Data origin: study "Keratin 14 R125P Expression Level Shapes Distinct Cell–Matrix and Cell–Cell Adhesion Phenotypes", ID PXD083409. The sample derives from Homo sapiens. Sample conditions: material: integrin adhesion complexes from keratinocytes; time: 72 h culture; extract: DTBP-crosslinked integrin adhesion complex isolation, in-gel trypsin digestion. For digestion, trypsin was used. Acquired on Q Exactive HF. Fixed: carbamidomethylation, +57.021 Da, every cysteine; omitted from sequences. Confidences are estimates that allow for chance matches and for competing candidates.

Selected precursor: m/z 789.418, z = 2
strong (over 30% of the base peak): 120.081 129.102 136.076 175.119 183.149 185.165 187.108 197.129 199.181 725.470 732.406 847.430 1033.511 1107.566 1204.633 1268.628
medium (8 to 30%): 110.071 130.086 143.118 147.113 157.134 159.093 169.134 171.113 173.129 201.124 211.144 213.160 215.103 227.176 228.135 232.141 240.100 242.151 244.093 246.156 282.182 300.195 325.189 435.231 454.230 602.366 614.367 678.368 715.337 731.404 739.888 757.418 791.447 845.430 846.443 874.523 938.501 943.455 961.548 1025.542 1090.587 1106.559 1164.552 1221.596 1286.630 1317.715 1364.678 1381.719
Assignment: VPINESFISM(+15.99)VIGR (high, 95%)
Formula: C70H116N18O21S | Monoisotopic mass: 1576.8283 Da | Bond coverage: 8 of 13 | Source protein: WASH complex subunit 5 (WASHC5, Q12768) | Residues whose order the peaks leave open: N4-E5, S6-F7, S9-I12
Peaks accounted for:
- 175.119: y1
- 232.141: y2
- 678.368: y6
- 791.447: y7
- 1025.542: y9
- 1268.628: y11
- 1381.719: y12
- 739.888: y13^2+
- 197.129: b2
- 614.367: y6-64
- 961.548: y9-64
- 1090.587: y10-64
- 1204.633: y11-64
- 1317.715: y12-64
- 169.134: a2
- 325.189: PIN internal
- 454.230: PINE internal
- 120.081: Imm-F
Likely co-fragmented peptide: IVSLMWDPVTPYR [z=2] - b2 213.160, b3 300.195, y6 732.406, b7 845.430, y7 847.430, y8 1033.511, y9 1164.552, y11 1364.678